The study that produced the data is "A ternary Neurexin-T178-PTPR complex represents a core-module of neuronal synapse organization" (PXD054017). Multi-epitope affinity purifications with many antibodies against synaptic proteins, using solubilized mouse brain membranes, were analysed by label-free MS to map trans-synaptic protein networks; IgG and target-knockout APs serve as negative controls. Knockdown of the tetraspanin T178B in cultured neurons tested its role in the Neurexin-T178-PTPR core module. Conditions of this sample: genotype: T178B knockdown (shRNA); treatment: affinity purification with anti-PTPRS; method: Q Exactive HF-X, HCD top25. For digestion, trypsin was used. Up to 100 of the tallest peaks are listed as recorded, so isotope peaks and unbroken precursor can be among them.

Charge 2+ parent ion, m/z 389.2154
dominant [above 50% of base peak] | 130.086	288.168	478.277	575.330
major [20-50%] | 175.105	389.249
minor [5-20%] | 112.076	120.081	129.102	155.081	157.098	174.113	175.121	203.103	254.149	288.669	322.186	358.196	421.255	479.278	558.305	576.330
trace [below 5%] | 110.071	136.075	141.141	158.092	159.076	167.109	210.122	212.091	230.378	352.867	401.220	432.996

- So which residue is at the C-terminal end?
  It is arginine (R).

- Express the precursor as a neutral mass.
  Result 776.416 Da; calc: (m/z − 1.00728) × 2.

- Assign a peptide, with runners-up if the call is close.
  TTPGVFR
ID confidence: high

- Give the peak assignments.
  m/z 175.121: y1
m/z 322.186: y2
m/z 421.255: y3
m/z 478.277: y4
m/z 575.330: y5
m/z 288.168: y5++
m/z 203.103: b2
m/z 158.092: y1-NH3
m/z 558.305: y5-NH3
m/z 129.102: int(GV-CO)
m/z 155.081: int(PG)
m/z 157.098: int(GV)
m/z 254.149: int(PGV)
m/z 401.220: int(PGVF)
m/z 120.081: immonium F
m/z 288.669: y5++ 13C
m/z 479.278: y4 13C
m/z 576.330: y5 13C

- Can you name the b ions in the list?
  b2.

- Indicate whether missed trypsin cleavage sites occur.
  It has none.